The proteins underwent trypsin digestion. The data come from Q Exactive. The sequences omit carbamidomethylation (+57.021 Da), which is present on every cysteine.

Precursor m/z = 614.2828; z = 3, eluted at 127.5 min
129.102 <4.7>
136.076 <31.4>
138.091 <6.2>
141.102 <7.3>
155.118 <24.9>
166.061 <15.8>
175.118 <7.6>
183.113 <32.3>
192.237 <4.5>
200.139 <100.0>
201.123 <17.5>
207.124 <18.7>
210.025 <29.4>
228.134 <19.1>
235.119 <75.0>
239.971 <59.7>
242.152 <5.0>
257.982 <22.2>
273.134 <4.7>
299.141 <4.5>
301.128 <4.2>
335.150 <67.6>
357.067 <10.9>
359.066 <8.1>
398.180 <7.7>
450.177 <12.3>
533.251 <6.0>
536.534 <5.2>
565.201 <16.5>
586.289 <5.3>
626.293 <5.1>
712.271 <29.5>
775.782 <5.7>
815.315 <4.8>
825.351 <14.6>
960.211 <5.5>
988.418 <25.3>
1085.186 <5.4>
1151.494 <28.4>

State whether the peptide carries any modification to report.
No modification to report.

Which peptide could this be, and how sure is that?
NLDIPHYYLFDDCR
Conf.: almost certain

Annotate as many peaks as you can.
[(175.118, "y1+"), (335.150, "y2+"), (450.177, "y3+"), (565.201, "y4+"), (712.271, "y5+"), (825.351, "y6+"), (988.418, "y7+"), (1151.494, "y8+"), (228.134, "b2+"), (200.139, "a2+"), (207.124, "PH-CO internal"), (235.119, "PH internal"), (273.134, "HY-CO internal"), (301.128, "HY internal"), (398.180, "PHY internal"), (136.076, "Imm-Y")]

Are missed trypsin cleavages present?
There are none.

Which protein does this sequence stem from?
Dihydrolipoamide acetyltransferase component of pyruvate dehydrogenase complex (LtaPh_3627200, A0A640KUM4, Leishmania tarentolae), residues 250 to 263.